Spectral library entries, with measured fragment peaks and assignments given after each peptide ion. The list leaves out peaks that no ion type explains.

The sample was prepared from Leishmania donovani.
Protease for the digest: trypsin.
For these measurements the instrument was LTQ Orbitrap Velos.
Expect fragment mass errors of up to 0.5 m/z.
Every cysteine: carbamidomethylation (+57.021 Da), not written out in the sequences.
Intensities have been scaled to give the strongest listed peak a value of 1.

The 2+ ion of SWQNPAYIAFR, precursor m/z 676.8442
1. 246.1=0.149 a2+
2. 274.1=0.775 b2+
3. 322.2=0.176 y2+
4. 393.2=0.589 y3+
5. 498.2=0.124 b4-H2O+
6. 506.4=0.602 y4+
7. 516.3=0.504 b4+
8. 613.3=0.089 b5+
9. 633.3=0.322 y10++
10. 740.5=0.103 y6+
11. 837.4=1.000 y7+
12. 838.6=0.336 y7+ isotope
13. 847.4=0.162 b7+
14. 951.5=0.679 y8+
15. 960.5=0.128 b8+
16. 1031.5=0.240 b9+
17. 1079.5=0.768 y9+
Confidence: 99%

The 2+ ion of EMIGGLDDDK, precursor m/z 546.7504
1. 262.1=0.123 y2+
2. 356.2=0.200 b3-H2O+
3. 374.1=0.050 b3+
4. 377.2=0.187 y3+
5. 413.2=0.202 b4-H2O+
6. 470.2=0.275 b5-H2O+
7. 475.3=0.057 y4-NH3+
8. 492.2=0.636 y4+
9. 583.3=0.255 b6-H2O+
10. 601.4=0.444 b6+
11. 605.3=0.091 y5+
12. 662.3=0.438 y6+
13. 698.4=0.054 b7-H2O+
14. 716.4=0.371 b7+
15. 719.3=1.000 y7+
16. 803.4=0.046 a8+
17. 832.5=0.278 y8+
18. 963.5=0.231 y9+
19. 964.3=0.127 y9+ isotope
Confidence: 99%

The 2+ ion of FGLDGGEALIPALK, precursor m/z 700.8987
1. 205.0=0.021 b2+
2. 242.1=0.035 y2-H2O+
3. 260.1=0.069 y2+
4. 300.2=0.024 b3-H2O+
5. 318.2=0.033 b3+
6. 331.2=0.021 y3+
7. 428.2=1.000 y4+
8. 433.2=0.093 b4+
9. 523.4=0.032 y5-H2O+
10. 529.3=0.030 b6-H2O+
11. 541.3=0.195 y5+
12. 654.5=0.149 y6+
13. 658.3=0.040 b7-H2O+
14. 725.4=0.263 y7+
15. 729.3=0.066 b8-H2O+
16. 747.4=0.037 b8+
17. 842.5=0.085 b9-H2O+
18. 854.6=0.068 y8+
19. 860.5=0.156 b9+
20. 911.5=0.133 y9+
21. 945.5=0.025 a10+
22. 955.5=0.155 b10-H2O+
23. 968.5=0.261 y10+
24. 973.5=0.357 b10+
25. 1083.7=0.168 y11+
26. 1254.7=0.032 b13+
Confidence: 99%

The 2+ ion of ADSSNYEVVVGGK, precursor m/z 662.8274
1. 261.2=0.567 y3+
2. 333.2=0.070 a4+
3. 343.2=0.126 b4-H2O+ or y4-NH3+
4. 360.2=0.594 y4+
5. 458.2=0.118 b5-NH3+
6. 459.3=0.696 y5+
7. 541.3=0.175 y6-NH3+
8. 558.4=0.575 y6+
9. 620.3=0.116 b6-H2O+
10. 621.3=0.186 b6-NH3+
11. 627.4=0.060 y12++
12. 687.4=1.000 y7+
13. 749.3=0.147 b7-H2O+
14. 850.5=0.777 y8+
15. 866.3=0.116 b8+
16. 947.4=0.235 b9-H2O+ or y9-NH3+
17. 964.6=0.677 y9+
18. 1046.4=0.203 b10-H2O+
19. 1051.6=0.228 y10+
20. 1064.5=0.368 b10+
21. 1138.6=0.278 y11+
22. 1178.4=0.056 b12+
Confidence: 99%

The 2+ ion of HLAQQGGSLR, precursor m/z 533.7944
1. 175.0=0.153 y1+
2. 223.1=0.253 a2+
3. 233.2=0.086 b2-H2O+
4. 251.2=0.644 b2+
5. 294.2=0.026 a3+
6. 304.1=0.220 b3-H2O+
7. 422.3=0.029 a4+
8. 433.1=0.034 b4-NH3+
9. 489.3=0.534 y5+
10. 560.4=0.060 b5-H2O+
11. 617.4=0.094 y6+
12. 727.4=0.130 y7-H2O+
13. 745.3=0.149 y7+
14. 799.4=0.055 y8-NH3+
15. 816.5=1.000 y8+
16. 911.6=0.036 y9-H2O+
17. 929.5=0.251 y9+
Confidence: 99%